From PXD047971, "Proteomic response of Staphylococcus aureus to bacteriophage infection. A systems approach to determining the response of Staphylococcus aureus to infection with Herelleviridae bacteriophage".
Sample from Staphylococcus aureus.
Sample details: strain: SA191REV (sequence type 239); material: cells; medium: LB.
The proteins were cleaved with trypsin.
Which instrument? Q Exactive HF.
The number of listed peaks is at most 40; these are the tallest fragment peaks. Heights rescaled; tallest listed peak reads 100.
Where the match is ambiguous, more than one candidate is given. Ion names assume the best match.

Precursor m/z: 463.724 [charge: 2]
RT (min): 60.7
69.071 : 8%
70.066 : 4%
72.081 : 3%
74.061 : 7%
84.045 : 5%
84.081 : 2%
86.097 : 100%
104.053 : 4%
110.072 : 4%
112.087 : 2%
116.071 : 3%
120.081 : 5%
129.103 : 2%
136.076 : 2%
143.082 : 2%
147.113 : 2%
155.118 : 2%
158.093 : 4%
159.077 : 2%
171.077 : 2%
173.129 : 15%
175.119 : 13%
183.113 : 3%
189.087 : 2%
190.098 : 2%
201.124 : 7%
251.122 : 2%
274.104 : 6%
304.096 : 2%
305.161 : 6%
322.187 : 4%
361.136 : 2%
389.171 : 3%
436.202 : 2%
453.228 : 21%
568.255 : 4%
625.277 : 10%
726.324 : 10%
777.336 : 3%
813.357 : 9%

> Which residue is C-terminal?
Residue: arginine (R).

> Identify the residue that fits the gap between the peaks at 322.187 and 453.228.
The distance between the peaks is 131.041, which fits the residue mass of methionine (M), 131.040.

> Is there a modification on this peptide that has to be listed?
None.

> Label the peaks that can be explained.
{"y1": 175.119, "y2": 322.187, "y3": 453.228, "y4": 568.255, "y5": 625.277, "y6": 726.324, "y7": 813.357, "b2": 201.124, "y1-NH3": 158.093, "y2-NH3": 305.161, "y3-NH3": 436.202, "b2-H2O": 183.113, "a2": 173.129, "internal-TG": 159.077, "internal-ST-H2O": 171.077, "internal-ST": 189.087, "internal-TGD": 274.104, "internal-GDM": 304.096, "internal-STGD": 361.136, "immonium T": 74.061, "immonium L/I": 86.097, "immonium M": 104.053, "immonium R-NH3": 112.087, "immonium F": 120.081}

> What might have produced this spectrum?
1. ISTGDMFR	99%

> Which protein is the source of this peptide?
Adenylate kinase (adk, P65201), residues 29 to 36.

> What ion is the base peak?
The peak at m/z 86.097 is the ion immonium L/I, which here means the immonium ion of leucine or isoleucine.